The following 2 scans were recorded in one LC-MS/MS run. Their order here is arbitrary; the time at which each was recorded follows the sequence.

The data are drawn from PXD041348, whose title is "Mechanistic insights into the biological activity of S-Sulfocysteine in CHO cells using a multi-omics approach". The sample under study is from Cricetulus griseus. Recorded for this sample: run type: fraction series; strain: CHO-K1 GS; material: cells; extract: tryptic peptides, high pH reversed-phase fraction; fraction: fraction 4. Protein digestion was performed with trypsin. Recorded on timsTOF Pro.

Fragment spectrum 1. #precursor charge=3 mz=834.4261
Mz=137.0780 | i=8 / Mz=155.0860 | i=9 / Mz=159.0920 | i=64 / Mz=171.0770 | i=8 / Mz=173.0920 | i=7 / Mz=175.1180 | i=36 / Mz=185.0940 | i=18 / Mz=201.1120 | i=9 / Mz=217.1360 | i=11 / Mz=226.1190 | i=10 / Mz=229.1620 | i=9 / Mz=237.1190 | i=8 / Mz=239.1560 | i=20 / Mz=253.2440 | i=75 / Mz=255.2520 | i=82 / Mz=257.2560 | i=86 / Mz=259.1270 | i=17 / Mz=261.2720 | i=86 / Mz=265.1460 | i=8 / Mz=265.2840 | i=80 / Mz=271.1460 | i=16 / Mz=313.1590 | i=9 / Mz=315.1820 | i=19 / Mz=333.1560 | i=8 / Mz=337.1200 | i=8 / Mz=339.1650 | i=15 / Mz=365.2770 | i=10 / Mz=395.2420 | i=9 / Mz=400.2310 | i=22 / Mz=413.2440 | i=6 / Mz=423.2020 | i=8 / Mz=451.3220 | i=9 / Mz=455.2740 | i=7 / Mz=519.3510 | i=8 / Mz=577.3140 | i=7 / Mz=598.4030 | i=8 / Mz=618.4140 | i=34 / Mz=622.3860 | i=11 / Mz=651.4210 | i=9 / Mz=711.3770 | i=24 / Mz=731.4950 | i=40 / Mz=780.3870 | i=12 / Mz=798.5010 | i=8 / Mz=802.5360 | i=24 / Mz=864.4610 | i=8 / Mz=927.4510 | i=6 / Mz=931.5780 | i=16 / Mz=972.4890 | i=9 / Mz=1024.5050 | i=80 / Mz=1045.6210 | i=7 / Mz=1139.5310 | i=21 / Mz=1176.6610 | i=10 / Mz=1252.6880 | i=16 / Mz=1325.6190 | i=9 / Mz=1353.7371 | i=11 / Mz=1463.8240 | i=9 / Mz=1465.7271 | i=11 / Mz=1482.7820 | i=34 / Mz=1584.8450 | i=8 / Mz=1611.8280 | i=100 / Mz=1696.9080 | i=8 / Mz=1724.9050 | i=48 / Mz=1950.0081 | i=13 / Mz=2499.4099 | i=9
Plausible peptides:
1. (tmtpro)-LTVIAENMWDPFSTTQTSR | 0.99
Matched peaks: y9 at 1024.51, immonium W at 159.09, b4 at 731.50, y1 at 175.12, b3 at 618.41, b5 at 802.54, y10 at 1139.53, b6 at 931.58, y7 at 780.39, b8 at 1176.66, y11 at 1325.62, b2 at 519.35, b7 at 1045.62, y8 at 927.45
Retention time: 168.7 min

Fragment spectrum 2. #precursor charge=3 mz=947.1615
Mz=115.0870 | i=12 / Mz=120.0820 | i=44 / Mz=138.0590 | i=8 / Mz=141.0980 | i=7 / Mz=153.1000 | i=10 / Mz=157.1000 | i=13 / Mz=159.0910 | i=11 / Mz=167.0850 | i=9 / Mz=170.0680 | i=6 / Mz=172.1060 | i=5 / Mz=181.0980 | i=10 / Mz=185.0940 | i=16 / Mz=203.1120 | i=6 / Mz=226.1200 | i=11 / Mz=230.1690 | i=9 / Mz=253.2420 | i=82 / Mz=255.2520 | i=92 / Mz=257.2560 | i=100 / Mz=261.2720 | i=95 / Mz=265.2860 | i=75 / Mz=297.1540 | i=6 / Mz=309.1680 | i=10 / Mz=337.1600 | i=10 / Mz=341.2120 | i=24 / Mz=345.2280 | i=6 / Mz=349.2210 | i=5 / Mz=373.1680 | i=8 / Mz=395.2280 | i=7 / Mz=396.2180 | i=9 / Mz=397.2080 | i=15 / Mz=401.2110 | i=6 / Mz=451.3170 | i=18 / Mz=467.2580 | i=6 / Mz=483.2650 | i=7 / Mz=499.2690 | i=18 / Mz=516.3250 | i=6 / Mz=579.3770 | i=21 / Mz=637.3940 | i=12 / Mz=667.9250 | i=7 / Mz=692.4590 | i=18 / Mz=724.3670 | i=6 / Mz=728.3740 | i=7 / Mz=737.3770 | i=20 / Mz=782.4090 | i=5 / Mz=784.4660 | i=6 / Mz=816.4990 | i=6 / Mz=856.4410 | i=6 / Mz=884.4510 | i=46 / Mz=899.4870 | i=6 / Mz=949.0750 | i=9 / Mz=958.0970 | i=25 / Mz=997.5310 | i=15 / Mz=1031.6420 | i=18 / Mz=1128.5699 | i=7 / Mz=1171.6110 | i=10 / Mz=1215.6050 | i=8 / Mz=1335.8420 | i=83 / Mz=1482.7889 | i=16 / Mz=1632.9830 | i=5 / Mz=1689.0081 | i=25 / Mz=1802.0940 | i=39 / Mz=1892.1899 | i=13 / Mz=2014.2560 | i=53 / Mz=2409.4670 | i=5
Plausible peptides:
1. (tmtpro)-MATEFIMSAAPTLGNTDFWK(tmtpro) | 0.99
Matched peaks: b5 at 884.45, immonium F at 120.08, b4 at 737.38, y1 at 451.32, y10 at 1482.79, b6 at 997.53, y2 at 637.39, immonium W at 159.09, y7 at 1171.61, b8 at 1215.61, b7 at 1128.57, y3 at 784.47, y4 at 899.49, y13²⁺ at 856.44
Retention time: 170.2 min